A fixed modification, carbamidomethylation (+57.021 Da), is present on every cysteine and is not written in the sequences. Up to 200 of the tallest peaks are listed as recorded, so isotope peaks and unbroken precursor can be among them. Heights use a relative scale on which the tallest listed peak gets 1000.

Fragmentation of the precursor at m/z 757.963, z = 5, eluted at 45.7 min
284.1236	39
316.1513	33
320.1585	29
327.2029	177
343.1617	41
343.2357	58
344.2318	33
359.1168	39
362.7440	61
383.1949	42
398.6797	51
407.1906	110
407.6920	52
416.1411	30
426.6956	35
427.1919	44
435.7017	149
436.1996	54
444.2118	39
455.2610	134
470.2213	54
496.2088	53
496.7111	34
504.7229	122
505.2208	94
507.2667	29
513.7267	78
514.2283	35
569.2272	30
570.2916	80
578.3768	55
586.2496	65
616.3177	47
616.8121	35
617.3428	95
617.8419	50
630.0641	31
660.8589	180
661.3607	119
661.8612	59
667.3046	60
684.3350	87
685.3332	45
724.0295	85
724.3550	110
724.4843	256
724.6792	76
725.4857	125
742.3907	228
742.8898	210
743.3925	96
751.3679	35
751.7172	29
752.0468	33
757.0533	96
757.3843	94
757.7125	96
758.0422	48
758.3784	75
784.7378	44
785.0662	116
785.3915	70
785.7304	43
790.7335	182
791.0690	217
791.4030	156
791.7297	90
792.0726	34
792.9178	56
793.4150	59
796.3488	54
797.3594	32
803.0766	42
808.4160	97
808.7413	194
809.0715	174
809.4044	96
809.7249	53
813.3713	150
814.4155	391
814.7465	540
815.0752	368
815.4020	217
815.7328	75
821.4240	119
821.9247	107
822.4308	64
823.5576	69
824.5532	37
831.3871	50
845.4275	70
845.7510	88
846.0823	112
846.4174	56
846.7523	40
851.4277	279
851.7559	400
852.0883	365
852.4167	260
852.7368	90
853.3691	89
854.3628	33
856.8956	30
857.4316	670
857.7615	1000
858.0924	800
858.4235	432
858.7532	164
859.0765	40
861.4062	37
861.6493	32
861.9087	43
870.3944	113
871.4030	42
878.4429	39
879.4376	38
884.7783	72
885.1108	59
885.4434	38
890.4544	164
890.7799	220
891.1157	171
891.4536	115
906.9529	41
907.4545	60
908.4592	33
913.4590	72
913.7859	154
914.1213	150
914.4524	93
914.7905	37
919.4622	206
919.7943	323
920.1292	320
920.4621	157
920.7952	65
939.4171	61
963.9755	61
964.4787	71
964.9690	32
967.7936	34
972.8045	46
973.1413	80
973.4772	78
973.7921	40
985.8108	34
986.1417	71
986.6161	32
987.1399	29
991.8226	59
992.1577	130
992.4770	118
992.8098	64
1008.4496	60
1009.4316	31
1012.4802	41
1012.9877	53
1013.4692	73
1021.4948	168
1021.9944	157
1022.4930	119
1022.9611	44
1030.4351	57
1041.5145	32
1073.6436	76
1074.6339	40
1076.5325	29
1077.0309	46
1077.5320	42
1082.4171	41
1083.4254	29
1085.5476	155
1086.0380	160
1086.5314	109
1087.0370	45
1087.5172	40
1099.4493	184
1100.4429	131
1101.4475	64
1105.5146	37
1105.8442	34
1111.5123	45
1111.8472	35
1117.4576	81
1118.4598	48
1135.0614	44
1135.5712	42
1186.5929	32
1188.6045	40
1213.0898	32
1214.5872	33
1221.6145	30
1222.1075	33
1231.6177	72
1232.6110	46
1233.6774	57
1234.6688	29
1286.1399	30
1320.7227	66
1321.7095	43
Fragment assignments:
y_3	343.2357
y_6	724.4843
y_6^2+	362.7440
y_7	823.5576
y_8	986.6161
y_9	1073.6436
y_10	1233.6774
y_10^2+	617.3428
y_11	1320.7227
y_11^2+	660.8589
y_12^2+	742.3907
y_13^2+	792.9178
y_14^2+	821.4240
y_15^2+	878.4429
y_16^2+	906.9529
y_17^2+	963.9755
y_18^2+	1021.4948
y_19^2+	1085.5476
y_19^3+	724.0295
y_20^2+	1135.0614
y_21^3+	790.7335
y_22^3+	814.4155
y_23^3+	857.4316
y_24^3+	890.4544
y_25^3+	919.4622
y_26^3+	972.8045
y_27^3+	991.8226
b_3	327.2029
b_4	455.2610
b_5	570.2916
b_6	684.3350
b_7	813.3713
b_8	870.3944
b_9	1030.4351
b_10	1117.4576
y_18-H2O^2+	1012.4802
y_19-H2O^2+	1076.5325
y_19-NH3^2+	1077.0309
b_6-NH3	667.3046
b_7-NH3	796.3488
b_8-NH3	853.3691
b_10-H2O	1099.4493
internal SVE	316.1513
internal VQD	343.1617
internal DNEG	416.1411
internal PRKPV	578.3768
y_10^2+ 13C	617.8419
y_11^2+ 13C	661.3607
y_11^2+ 13C2	661.8612
b_6 13C	685.3332
y_6 13C	725.4857
y_12^2+ 13C	742.8898
y_12^2+ 13C2	743.3925
y_21^3+ 13C	791.0690
y_21^3+ 13C2	791.4030
y_13^2+ 13C	793.4150
b_7-NH3 13C	797.3594
y_22^3+ 13C	814.7465
y_22^3+ 13C2	815.0752
y_14^2+ 13C	821.9247
y_14^2+ 13C2	822.4308
y_23^3+ 13C	857.7615
y_23^3+ 13C2	858.0924
y_23^3+ 13C3	858.4235
b_8 13C	871.4030
y_16^2+ 13C	907.4545
y_25^3+ 13C	919.7943
y_25^3+ 13C2	920.1292
y_25^3+ 13C3	920.4621
y_17^2+ 13C	964.4787
y_26^3+ 13C	973.1413
y_26^3+ 13C2	973.4772
y_27^3+ 13C	992.1577
y_18-H2O^2+ 13C	1012.9877
y_18^2+ 13C	1021.9944
y_18^2+ 13C2	1022.4930
y_19-NH3^2+ 13C	1077.5320
b_10 13C	1118.4598
y_20^2+ 13C	1135.5712
Sequence: VQVQDNEGCSVEATVKDNGNGTYSCSYVPRKPVK, 99%
PTMs: only the fixed ones
Calculated monoisotopic mass: 3784.7785 Da
Bond coverage: 27 of 33
Species: Mus musculus
Precursor neutral mass: 3784.779 Da
Residues whose order the peaks leave open: V1-V3, P29-K31, P32-K34

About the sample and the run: The sample under study is from Mus musculus. Cleaved with trypsin. The instrument was Orbitrap Exploris 480, and the fragmentation method was HCD.